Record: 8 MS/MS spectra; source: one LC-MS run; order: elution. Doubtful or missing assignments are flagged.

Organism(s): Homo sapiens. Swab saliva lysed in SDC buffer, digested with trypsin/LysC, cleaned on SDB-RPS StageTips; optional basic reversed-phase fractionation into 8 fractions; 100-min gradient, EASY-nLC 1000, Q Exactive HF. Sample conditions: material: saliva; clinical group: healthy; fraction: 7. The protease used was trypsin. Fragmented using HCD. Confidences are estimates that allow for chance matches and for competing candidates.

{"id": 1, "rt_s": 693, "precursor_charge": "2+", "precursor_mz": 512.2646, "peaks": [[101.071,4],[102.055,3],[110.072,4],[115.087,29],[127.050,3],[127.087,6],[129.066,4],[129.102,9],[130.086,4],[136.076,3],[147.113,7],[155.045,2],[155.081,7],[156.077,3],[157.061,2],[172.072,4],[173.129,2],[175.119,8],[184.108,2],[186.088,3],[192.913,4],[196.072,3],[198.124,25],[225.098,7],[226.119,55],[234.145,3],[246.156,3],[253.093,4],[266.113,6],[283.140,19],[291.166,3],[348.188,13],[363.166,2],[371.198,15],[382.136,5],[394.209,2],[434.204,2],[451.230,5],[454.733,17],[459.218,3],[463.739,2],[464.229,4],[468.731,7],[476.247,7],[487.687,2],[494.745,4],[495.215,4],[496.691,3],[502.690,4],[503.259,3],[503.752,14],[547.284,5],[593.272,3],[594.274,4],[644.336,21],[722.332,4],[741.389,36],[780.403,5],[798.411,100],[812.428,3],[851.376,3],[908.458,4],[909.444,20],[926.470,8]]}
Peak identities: 147.11: y1 +K | 234.15: y2 +S | 291.17: y3 +G | 348.19: y4 +G | 476.25: y5 +Q | 547.28: y6 +A | 644.34: y7 +P | 741.39: y8 +P | 371.20: y8(2+) | 798.41: y9 +G | 926.47: y10 +Q | 463.74: y10(2+) | 226.12: b2 +PQ | 283.14: b3 +G | 129.10: y1-H2O | 130.09: y1-NH3 | 459.22: y5-NH3 | 780.40: y9-H2O | 908.46: y10-H2O | 909.44: y10-NH3 | 454.73: y10-H2O(2+) | 266.11: b3-NH3 | 363.17: b4-NH3 | 198.12: a2 | 503.26: precursor-H2O(2+) | 503.75: precursor-NH3(2+) | 127.09: GP-CO internal | 155.08: GP internal | 186.09: QG internal | 394.21: PPAQ internal | 451.23: PPAQG internal | 101.07: imm(Q)
Candidate: PQGPPAQGGSK, probability 99%
Mods: none
Protein: Basic salivary proline-rich protein 1 (PRB1, P04280)
Location: 321-331
Measured neutral mass: 1022.515 Da
Residues whose order the peaks leave open: none

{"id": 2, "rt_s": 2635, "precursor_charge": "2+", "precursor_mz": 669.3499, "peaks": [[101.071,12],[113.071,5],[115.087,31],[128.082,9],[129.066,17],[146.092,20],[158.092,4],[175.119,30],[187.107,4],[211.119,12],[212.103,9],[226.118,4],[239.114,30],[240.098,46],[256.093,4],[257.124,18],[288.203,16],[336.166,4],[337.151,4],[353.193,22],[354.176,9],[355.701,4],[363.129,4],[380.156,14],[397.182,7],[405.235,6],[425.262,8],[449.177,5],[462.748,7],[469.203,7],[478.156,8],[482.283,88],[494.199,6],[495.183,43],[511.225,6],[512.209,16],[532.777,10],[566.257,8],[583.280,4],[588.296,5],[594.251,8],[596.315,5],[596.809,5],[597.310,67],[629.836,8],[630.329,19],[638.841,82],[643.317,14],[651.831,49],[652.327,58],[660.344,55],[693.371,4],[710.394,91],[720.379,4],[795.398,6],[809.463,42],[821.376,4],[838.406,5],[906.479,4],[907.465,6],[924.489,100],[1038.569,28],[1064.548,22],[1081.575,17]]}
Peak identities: 175.12: y1 +R | 288.20: y2 +L | 425.26: y3 +H | 482.28: y4 +G | 597.31: y5 +D | 710.39: y6 +L | 355.70: y6(2+) | 809.46: y7 +V | 405.24: y7(2+) | 924.49: y8 +D | 462.75: y8(2+) | 1081.58: y9 +R[+0.9840] | 257.12: b2 +QQ | 158.09: y1-NH3 | 693.37: y6-NH3 | 906.48: y8-H2O | 907.47: y8-NH3 | 1064.55: y9-NH3 | 532.78: y9-NH3(2+) | 596.32: y10-H2O(2+) | 596.81: y10-NH3(2+) | 239.11: b2-H2O | 240.10: b2-NH3 | 397.18: b3-NH3 | 511.23: b4-H2O | 512.21: b4-NH3 | 838.41: b7-H2O | 101.07: a1 | 660.34: precursor-H2O(2+)
Candidate: QQR[+0.9840]DVLDGHLR, probability 99%
Mods: citrullination on R3
Protein: Desmoplakin (DSP, P15924)
Location: 1635-1645
Measured neutral mass: 1336.685 Da
Residues whose order the peaks leave open: none

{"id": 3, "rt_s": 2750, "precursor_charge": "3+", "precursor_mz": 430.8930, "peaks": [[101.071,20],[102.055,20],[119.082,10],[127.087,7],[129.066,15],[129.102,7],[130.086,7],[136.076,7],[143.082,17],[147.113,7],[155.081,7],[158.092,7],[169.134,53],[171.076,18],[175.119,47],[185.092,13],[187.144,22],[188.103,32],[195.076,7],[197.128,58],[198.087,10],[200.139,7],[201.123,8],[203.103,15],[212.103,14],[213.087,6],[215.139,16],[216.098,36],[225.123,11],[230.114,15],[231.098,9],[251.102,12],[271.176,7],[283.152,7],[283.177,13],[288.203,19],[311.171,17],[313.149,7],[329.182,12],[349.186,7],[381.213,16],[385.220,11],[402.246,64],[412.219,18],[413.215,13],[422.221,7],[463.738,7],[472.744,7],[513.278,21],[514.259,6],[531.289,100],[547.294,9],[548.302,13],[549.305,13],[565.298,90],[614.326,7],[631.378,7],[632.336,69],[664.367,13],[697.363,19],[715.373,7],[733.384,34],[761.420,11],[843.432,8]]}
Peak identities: 175.12: y1 +R | 288.20: y2 +L | 402.25: y3 +N | 531.29: y4 +E | 632.34: y5 +T | 733.38: y6 +T | 216.10: b2 +NT | 329.18: b3 +L | 158.09: y1-NH3 | 271.18: y2-NH3 | 385.22: y3-NH3 | 513.28: y4-H2O | 514.26: y4-NH3 | 614.33: y5-H2O | 715.37: y6-H2O | 843.43: y7-H2O | 422.22: y7-H2O(2+) | 472.74: y8-H2O(2+) | 198.09: b2-H2O | 311.17: b3-H2O | 412.22: b4-H2O | 188.10: a2 | 185.09: TT-H2O internal | 187.14: TL-CO internal | 197.13: TL-H2O internal | 203.10: TT internal | 212.10: TQ-H2O internal | 213.09: TE-H2O internal | 215.14: TL internal | 230.11: TQ internal | 231.10: TE internal | 101.07: imm(Q) | 102.06: imm(E)
Candidate: NTLTQTTENLR, probability 99%
Mods: none
Protein: Desmoplakin (DSP, P15924)
Location: 1414-1424
Measured neutral mass: 1289.657 Da
Residues whose order the peaks leave open: N1-T2, T4-Q5

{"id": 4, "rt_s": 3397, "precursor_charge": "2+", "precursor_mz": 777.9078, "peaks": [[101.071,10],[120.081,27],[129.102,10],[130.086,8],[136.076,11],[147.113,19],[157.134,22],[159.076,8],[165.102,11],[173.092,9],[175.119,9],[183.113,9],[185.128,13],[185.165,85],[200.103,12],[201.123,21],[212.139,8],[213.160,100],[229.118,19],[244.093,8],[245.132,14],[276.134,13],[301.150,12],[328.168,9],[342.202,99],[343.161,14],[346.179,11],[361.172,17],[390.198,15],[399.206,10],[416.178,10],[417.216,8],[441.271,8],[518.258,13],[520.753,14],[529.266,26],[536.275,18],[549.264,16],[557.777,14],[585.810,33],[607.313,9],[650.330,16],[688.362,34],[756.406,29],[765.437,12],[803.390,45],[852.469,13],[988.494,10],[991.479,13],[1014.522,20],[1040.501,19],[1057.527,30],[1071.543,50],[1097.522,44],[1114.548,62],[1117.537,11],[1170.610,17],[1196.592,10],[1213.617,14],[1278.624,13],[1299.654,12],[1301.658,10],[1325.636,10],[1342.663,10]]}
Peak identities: 147.11: y1 +K | 390.20: y3 +NE | 518.26: y4 +Q | 688.36: y6 +GL | 803.39: y7 +D | 1057.53: y9 +PR[+0.9840] | 529.27: y9(2+) | 1114.55: y10 +G | 557.78: y10(2+) | 1213.62: y11 +V | 607.31: y11(2+) | 1342.66: y12 +E | 213.16: b2 +IV | 342.20: b3 +E | 441.27: b4 +V | 129.10: y1-H2O | 130.09: y1-NH3 | 1040.50: y9-NH3 | 520.75: y9-NH3(2+) | 1097.52: y10-NH3 | 549.26: y10-NH3(2+) | 1196.59: y11-NH3 | 1325.64: y12-NH3 | 185.17: a2 | 201.12: VE-CO internal | 229.12: VE internal | 244.09: NE internal | 101.07: imm(Q)
Candidate: IVEVGPR[+0.9840]DGLQNEK, probability 95%
Mods: citrullination on R7
Measured neutral mass: 1553.801 Da
Residues whose order the peaks leave open: I1-V2, P6-R7, G9-L10, N12-E13

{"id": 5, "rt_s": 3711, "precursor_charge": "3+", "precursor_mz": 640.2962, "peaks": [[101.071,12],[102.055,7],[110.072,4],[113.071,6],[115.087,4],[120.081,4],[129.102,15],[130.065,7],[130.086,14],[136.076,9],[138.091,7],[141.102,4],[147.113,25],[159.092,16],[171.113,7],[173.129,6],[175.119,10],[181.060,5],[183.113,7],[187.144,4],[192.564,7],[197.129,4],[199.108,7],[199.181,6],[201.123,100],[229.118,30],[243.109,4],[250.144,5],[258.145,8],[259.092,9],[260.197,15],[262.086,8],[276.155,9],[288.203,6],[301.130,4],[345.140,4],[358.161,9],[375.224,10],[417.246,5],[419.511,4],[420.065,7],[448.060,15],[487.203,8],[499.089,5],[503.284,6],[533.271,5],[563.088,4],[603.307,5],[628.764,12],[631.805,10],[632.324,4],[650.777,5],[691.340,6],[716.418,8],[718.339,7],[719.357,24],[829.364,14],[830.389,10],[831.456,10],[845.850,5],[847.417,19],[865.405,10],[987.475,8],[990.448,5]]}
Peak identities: 147.11: y1 +K | 276.16: y2 +E | 375.22: y3 +V | 503.28: y4 +Q | 632.32: y5 +E | 719.36: y6 +S | 847.42: y7 +Q | 229.12: b2 +DL | 358.16: b3 +E | 487.20: b4 +E | 129.10: y1-H2O | 130.09: y1-NH3 | 258.15: y2-H2O | 830.39: y7-NH3 | 987.48: y8-NH3 | 201.12: a2 | 243.11: NQ internal | 259.09: EE internal | 301.13: WN internal | 345.14: QSE internal | 101.07: imm(Q) | 102.06: imm(E) | 159.09: imm(W)
Candidate: DLEEWNQR[+0.9840]QSEQVEK, probability 30%; else DLEEWN[+0.9840]QRQSEQVEK, probability 25%; else DLEEWNQ[+0.9840]RQSEQVEK, probability 25%; else DLEEWNQRQ[+0.9840]SEQVEK, probability 10%
The peaks do not settle the modification site.
Protein: Clathrin light chain B (CLTB, P09497)
Location: 135-149
Measured neutral mass: 1917.867 Da

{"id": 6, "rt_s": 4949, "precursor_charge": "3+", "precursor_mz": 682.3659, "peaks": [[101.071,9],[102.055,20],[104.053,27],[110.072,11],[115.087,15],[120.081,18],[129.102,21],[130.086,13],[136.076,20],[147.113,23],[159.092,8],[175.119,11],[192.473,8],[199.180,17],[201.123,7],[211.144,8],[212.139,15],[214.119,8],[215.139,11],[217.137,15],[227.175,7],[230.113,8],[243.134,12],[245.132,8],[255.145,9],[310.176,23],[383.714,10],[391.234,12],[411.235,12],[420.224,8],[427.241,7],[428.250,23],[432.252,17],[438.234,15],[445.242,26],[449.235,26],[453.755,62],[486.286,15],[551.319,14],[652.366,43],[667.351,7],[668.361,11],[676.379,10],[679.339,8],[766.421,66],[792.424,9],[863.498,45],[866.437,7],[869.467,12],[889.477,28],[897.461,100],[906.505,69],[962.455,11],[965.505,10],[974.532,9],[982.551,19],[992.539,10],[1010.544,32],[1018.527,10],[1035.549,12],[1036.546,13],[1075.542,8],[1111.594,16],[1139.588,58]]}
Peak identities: 147.11: y1 +K | 310.18: y2 +Y | 438.23: y3 +Q | 551.32: y4 +L | 652.37: y5 +T | 906.51: y7 +PR[+0.9840] | 453.76: y7(2+) | 1035.55: y8 +E | 214.12: b2 +VN | 427.24: b4 +GR | 766.42: b7 +PLE | 383.71: b7(2+) | 897.46: b8 +M | 449.24: b8(2+) | 1010.54: b9 +I | 1139.59: b10 +E | 129.10: y1-H2O | 130.09: y1-NH3 | 420.22: y3-H2O | 792.42: y6-NH3 | 889.48: y7-NH3 | 445.24: y7-NH3(2+) | 1018.53: y8-NH3 | 992.54: b9-H2O | 869.47: a8 | 982.55: a9 | 1111.59: a10 | 211.14: PL internal | 215.14: TL internal | 217.14: MI-CO internal | 245.13: MI internal | 255.15: PR[+0.9840] internal | 101.07: imm(Q) | 102.06: imm(E) | 104.05: imm(M) | 136.08: imm(Y) | 1036.55: y8+i
Candidate: VNGRPLEMIEPR[+0.9840]TLQYK, probability 99%
Mods: citrullination on R12
Protein: Small ribosomal subunit protein uS9 (RPS16, P62249)
Location: 34-50
Measured neutral mass: 2044.076 Da
Residues whose order the peaks leave open: V1-N2, G3-R4, P5-E7, P11-R12
Looks chimeric with: LEGHELPADLPPHLVPPSK, 3+, precursor 682.71. Ions: 243.13: b2 | 428.25: y4 | 679.34: b6 | 962.46: b9 | 1075.54: b10

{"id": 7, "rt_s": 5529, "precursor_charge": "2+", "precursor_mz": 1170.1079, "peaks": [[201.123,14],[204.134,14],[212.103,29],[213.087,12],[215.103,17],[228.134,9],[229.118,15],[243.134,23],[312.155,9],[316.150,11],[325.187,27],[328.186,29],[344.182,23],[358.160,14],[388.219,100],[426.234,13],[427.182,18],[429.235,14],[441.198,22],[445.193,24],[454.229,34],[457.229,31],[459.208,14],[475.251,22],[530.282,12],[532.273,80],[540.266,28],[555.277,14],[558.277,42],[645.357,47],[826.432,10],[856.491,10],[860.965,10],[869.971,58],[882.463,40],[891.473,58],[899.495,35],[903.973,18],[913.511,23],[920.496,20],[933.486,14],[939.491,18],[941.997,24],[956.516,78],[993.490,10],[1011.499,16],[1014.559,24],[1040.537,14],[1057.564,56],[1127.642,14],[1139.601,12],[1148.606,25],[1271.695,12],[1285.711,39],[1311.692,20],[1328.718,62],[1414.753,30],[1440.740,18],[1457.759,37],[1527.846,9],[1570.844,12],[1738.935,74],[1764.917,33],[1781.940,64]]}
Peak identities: 204.13: y2 +GK | 388.22: y4 +PS | 475.25: y5 +S | 532.27: y6 +G | 645.36: y7 +L | 899.50: y9 +PR[+0.9840] | 956.52: y10 +G | 1057.56: y11 +T | 1271.70: y13 +TL | 1328.72: y14 +G | 1457.76: y15 +E | 1570.84: y16 +L | 1781.94: y18 +PN | 891.47: y18(2+) | 942.00: y19(2+) +T | 215.10: b2 +VD | 328.19: b3 +I | 457.23: b4 +E | 558.28: b5 +T | 882.46: b8 +PNL | 1011.50: b9 +E | 939.49: y10-NH3 | 1040.54: y11-NH3 | 1311.69: y14-NH3 | 1764.92: y18-NH3 | 933.49: y19-NH3(2+) | 540.27: b5-H2O | 993.49: b9-H2O | 429.24: a4 | 530.28: a5 | 201.12: DI-CO internal | 212.10: PN internal | 228.13: NL internal | 229.12: DI internal | 243.13: IE internal | 325.19: PNL internal | 344.18: IET internal | 358.16: DIE internal | 426.23: TPNL internal | 454.23: PNLE internal | 459.21: DIET internal
Candidate: VDIETPNLEGTLTGPR[+0.9840]LGSPSGK, probability 99%
Mods: citrullination on R16
Protein: Neuroblast differentiation-associated protein AHNAK (AHNAK, Q09666)
Location: 541-563
Measured neutral mass: 2338.201 Da
Residues whose order the peaks leave open: V1-D2, P6-N7, T11-L12, P15-R16, P20-S21, G22-K23

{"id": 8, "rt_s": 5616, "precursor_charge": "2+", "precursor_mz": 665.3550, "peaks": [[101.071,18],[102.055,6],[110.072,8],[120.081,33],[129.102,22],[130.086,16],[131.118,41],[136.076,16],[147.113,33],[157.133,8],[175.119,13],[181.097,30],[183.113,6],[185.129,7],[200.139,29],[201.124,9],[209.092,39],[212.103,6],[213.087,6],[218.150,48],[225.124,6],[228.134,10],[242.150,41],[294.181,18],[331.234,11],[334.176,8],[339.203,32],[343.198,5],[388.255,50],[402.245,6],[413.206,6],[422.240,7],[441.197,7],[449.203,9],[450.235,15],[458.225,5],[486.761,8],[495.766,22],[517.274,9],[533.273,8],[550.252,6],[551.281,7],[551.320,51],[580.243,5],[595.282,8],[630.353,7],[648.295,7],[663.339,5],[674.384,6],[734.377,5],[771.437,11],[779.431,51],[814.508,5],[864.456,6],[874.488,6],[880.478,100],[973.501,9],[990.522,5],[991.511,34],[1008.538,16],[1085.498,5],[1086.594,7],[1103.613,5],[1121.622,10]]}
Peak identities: 147.11: y1 +K | 218.15: y2 +A | 331.23: y3 +L | 388.26: y4 +G | 551.32: y5 +Y | 779.43: y7 +DI | 880.48: y8 +T | 1008.54: y9 +Q | 1121.62: y10 +L | 209.09: b2 +[-17.0265]-QP | 450.24: b4 +LQ | 551.28: b5 +T | 129.10: y1-H2O | 130.09: y1-NH3 | 200.14: y2-H2O | 201.12: y2-NH3 | 990.52: y9-H2O | 991.51: y9-NH3 | 495.77: y9-H2O(2+) | 1103.61: y10-H2O | 533.27: b5-H2O | 648.30: b6-H2O | 181.10: a2 | 294.18: a3 | 422.24: a4 | 157.13: LA-CO internal | 185.13: LA internal | 242.15: LQ internal | 334.18: IYG internal | 339.20: PLQ internal | 343.20: LQT internal | 449.20: DIYG internal | 458.23: LQTD internal | 101.07: imm(Q) | 136.08: imm(Y)
Candidate: [-17.0265]-QPLQTDIYGLAK, probability 99%
Mods: cyclisation to pyroglutamate on the N-terminus
Protein: Ceramide synthase 3 (CERS3, Q8IU89)
Location: 93-104
Measured neutral mass: 1328.695 Da
Residues whose order the peaks leave open: Q1-P2, D6-I7